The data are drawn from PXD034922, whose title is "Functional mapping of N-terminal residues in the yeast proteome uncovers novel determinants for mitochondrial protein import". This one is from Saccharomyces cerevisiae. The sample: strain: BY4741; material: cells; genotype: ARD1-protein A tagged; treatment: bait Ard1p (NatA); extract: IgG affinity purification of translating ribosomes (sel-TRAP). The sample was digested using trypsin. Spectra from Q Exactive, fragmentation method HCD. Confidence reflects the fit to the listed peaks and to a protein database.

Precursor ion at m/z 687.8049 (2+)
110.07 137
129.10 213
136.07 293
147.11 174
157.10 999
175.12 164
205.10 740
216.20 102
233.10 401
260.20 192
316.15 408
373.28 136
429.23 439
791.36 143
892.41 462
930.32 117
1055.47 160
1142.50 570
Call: TMSYTNMEEIR, probability 0.99
Theoretical neutral mass: 1373.5955 Da | Precursor mass error: -0.2 ppm | Explained intensity: 50% | Backbone bonds with an ion: 5 of 10 | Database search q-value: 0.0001 | Protein's organism: Saccharomyces cerevisiae | Observed mass: 1373.595 Da | Residues whose order the peaks leave open: T1-M2, N6-I10
Fragment assignments: 175.12 -> y1 | 791.36 -> y6 | 892.41 -> y7 | 1055.47 -> y8 | 1142.50 -> y9 | 233.10 -> b2 | 205.10 -> a2 | 136.07 -> Imm-Y